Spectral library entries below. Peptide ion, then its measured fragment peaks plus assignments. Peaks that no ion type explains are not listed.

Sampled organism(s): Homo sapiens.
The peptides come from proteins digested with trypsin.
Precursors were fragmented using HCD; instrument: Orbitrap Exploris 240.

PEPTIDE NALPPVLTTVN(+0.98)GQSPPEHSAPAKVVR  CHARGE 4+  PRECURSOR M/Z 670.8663
101.071 14 Imm-Q
102.055 23 Imm-E
110.071 42 Imm-H
158.092 42 a2+
175.119 41 y1+
186.087 50 b2+
240.134 25 int(APA)
281.161 12 b3-H2O+
282.143 21 b3-NH3+
294.181 35 int(PPV)
299.171 77 b3+
301.114 16 int(N(+0.98)GQ)
407.265 26 int(LPPV)
429.909 11 y12+++
482.790 13 y9++
508.310 11 int(PPVLT)
595.833 20 y11++
644.360 100 y12++
687.878 33 y13++
688.377 34 y13++ isotope
740.475 12 y7+
780.419 26 y15++
794.763 53 y23+++
827.510 23 y8+
829.423 16 y16-NH3++
837.931 61 y16++
887.462 10 y17++
887.964 12 y17++ isotope
964.576 13 y9+
988.508 10 y19++
1190.663 16 y11+
1287.716 13 y12+
1288.696 11 b13-H2O+
Confidence: very strong, 99%